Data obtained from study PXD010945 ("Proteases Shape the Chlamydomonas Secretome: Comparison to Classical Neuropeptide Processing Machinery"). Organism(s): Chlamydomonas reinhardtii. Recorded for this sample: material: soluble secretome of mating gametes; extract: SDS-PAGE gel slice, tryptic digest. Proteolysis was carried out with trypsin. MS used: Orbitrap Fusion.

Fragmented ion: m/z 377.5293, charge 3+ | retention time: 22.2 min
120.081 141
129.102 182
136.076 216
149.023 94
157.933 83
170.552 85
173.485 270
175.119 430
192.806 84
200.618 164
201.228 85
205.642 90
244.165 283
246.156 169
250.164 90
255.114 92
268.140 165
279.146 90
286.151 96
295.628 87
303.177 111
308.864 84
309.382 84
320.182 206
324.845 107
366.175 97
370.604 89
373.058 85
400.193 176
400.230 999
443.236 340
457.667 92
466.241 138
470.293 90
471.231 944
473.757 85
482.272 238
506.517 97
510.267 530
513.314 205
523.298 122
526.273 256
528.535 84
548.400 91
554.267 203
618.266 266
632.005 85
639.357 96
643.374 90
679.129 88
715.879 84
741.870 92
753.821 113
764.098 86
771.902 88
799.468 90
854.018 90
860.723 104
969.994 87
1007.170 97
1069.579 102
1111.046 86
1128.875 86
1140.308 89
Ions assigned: 175.119: y1, 200.618: y3++, 268.140: b2-H2O, 286.151: b2, 303.177: y2, 366.175: b7++, 400.193: b4, 400.230: y3, 443.236: a5, 471.231: b5, 513.314: y4, 554.267: b6-CH4SO, 618.266: b6
Match: REGGAM(+15.99)IPQR
Probability: 99%
Modifications: oxidation on M6
Formula: C45H79N17O15S
Calculated monoisotopic mass: 1129.5662 Da
Error: -0.1 ppm
Bonds covered: 7 of 9
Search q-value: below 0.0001
Protein match: S-adenosylmethionine synthase (METM, A8HYU5)
Protein's organism: Chlamydomonas reinhardtii
Observed mass: 1129.566 Da